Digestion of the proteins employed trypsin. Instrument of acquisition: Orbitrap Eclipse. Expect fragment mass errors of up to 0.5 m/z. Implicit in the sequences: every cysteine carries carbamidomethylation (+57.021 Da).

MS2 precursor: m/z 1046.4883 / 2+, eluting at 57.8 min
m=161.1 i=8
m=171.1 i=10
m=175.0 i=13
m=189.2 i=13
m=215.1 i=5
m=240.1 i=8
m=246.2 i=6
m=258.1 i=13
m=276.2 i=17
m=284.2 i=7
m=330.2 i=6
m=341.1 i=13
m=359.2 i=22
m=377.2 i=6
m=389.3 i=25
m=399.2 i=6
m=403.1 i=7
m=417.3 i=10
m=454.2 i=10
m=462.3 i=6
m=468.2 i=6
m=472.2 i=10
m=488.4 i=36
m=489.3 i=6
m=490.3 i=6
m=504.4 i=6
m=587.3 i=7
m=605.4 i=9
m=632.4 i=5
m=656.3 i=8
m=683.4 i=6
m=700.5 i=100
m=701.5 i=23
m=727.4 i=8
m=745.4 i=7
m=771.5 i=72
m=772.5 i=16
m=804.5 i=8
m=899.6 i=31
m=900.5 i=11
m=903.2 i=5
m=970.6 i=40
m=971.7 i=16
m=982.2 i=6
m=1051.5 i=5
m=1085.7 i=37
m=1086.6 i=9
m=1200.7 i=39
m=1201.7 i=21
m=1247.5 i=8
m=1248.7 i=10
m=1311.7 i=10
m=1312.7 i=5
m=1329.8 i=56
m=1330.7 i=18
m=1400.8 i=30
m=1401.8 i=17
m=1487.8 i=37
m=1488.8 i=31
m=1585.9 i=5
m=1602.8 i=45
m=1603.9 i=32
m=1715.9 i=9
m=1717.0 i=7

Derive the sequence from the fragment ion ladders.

The uncharged mass of the precursor at m/z 1046.4883 (2+) is 2090.962 Da.

Take water plus a proton (19.018) as the start and read the y series from the C-terminus:
y1 175.0: +156.0 = R
y3 389.3: +214.3 = a gap (could be D + V, or L/I + T, in either order)
y4 488.4: +99.1 = V
y6 700.5: +212.1 = a gap (could be D + P, or L/I + V, in either order)
y7 771.5: +71.0 = A
y8 899.6: +128.1 = K/Q
y9 970.6: +71.0 = A
y10 1085.7: +115.1 = D
y11 1200.7: +115.0 = D
y12 1329.8: +129.1 = E
y13 1400.8: +71.0 = A
y14 1487.8: +87.0 = S
y15 1602.8: +115.0 = D
y16 1715.9: +113.1 = L/I
From the final y ion to the full peptide (MH+): 376.1 = residues not identified by this step

b ladder, starting at 1.007 for a proton, read from the N-terminus:
b2 189.2: +188.2 = a gap (could be G + M, or S + T, in either order)
b4 377.2: +188.0 = a gap (could be G + M, or S + T, in either order)
b5 490.3: +113.1 = L/I
b6 605.4: +115.1 = D

The steps fix (188.2 Da)(188.0 Da)LDSAEDDA(K/Q)A(212.1 Da)V(214.3 Da)R, where a mass stands for residues that they leave open. Any L could be I.

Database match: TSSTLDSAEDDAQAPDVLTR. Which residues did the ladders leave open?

The gap of 188.2 is TS, calculated 188.080.
The gap of 188.0 is ST, calculated 188.080.
The gap of 212.1 is PD, calculated 212.080.
The gap of 214.3 is LT, calculated 214.132.
Calculated mass 2090.960 Da; observed 2090.962 Da.

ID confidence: near certain, 99%
Identified fragments: 161.1 [a2+], 171.1 [b2-H2O+], 175.0 [y1+], 189.2 [b2+], 258.1 [b3-H2O+], 276.2 [b3+ or y2+], 359.2 [b4-H2O+], 377.2 [b4+], 389.3 [y3+], 462.3 [a5+], 472.2 [b5-H2O+], 488.4 [y4+], 489.3 [y4+ isotope], 490.3 [b5+], 587.3 [b6-H2O+], 605.4 [b6+], 656.3 [y12-H2O++], 683.4 [y6-NH3+], 700.5 [y6+], 701.5 [y6+ isotope], 745.4 [b8-H2O+], 771.5 [y7+], 772.5 [y7+ isotope], 899.6 [y8+], 900.5 [y8+ isotope], 970.6 [y9+], 971.7 [y9+ isotope], 1085.7 [y10+], 1086.6 [y10+ isotope], 1200.7 [y11+], 1201.7 [y11+ isotope], 1311.7 [y12-H2O+], 1329.8 [y12+], 1330.7 [y12+ isotope], 1400.8 [y13+], 1401.8 [y13+ isotope], 1487.8 [y14+], 1488.8 [y14+ isotope], 1585.9 [y15-NH3+], 1602.8 [y15+], 1603.9 [y15+ isotope], 1715.9 [y16+], 1717.0 [y16+ isotope]